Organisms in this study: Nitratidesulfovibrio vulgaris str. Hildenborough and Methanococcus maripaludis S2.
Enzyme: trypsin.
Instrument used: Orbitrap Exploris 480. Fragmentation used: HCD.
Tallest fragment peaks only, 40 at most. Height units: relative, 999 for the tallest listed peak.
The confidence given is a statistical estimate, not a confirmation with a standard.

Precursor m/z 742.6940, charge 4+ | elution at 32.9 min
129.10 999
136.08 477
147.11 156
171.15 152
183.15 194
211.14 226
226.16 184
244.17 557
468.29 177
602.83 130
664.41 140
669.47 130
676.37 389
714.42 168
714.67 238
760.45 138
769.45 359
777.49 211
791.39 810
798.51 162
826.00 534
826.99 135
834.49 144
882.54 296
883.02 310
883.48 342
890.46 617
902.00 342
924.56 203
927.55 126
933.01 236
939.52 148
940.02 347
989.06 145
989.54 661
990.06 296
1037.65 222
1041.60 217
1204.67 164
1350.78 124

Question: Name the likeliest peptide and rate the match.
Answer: LPKEPVIFLKPTSSIIYNEEAIKIPK - probable, 90%

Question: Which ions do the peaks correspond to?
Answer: 129.10 y1-18, 136.08 immonium Y, 147.11 y1, 183.15 a2, 211.14 b2, 226.16 y2-18, 244.17 y2, 602.83 y10^2+, 664.41 b6, 669.47 y6, 769.45 b14^2+, 777.49 b7, 798.51 y7, 826.00 b15^2+, 882.54 b16^2+, 902.00 y16^2+, 924.56 b8, 927.55 y8, 1037.65 b9, 1041.60 y9, 1204.67 y10

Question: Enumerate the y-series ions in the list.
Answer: y1, y2, y6, y7, y8, y9, y10 and y16.